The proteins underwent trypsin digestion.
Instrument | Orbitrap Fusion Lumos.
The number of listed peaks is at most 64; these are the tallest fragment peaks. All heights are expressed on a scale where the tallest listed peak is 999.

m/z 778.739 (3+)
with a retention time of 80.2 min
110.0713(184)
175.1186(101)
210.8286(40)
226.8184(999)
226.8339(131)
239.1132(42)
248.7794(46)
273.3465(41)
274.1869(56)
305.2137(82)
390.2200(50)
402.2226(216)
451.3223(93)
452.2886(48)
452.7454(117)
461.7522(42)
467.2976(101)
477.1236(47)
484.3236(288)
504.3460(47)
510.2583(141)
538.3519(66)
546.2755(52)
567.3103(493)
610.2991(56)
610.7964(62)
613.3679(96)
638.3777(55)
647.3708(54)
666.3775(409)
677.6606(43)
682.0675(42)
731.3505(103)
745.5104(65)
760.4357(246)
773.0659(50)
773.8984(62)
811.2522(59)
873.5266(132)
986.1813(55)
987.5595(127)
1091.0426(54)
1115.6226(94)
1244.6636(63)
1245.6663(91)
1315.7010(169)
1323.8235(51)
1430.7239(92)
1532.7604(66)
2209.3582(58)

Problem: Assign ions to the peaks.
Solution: 110.0713 = imm H | 175.1186 = y1 | 239.1132 = internal HT | 274.1869 = y2 | 305.2137 = cleaved tag | 402.2226 = b4^2 | 452.7454 = b5^2 | 467.2976 = y4-17 | 484.3236 = y4 | 510.2583 = b6^2 | 567.3103 = b2 | 610.2991 = b8^2 | 610.7964 = b8^2 13C | 613.3679 = y5 | 638.3777 = a3 | 666.3775 = b3 | 731.3505 = b10^2 | 760.4357 = y6 | 773.0659 = prec-17^3 | 873.5266 = y7 | 987.5595 = y8 | 1115.6226 = y9 | 1244.6636 = y10 | 1245.6663 = y10 13C | 1315.7010 = y11 | 1430.7239 = y12

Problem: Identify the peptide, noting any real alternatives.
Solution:
1. (+304.21)-FDVHTN(+0.98)AEQNLFEPIVR	very high

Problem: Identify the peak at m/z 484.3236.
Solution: Peak at m/z 484.3236, assigned y4: the last 4 residues (PIVR), charge 1+.

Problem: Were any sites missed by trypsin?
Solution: Missed sites: 0.

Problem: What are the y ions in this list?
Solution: y1, y2, y4, y5, y6, y7, y8, y9, y10, y11 and y12.

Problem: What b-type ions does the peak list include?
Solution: b2, b3, b4, b5, b6, b8 and b10.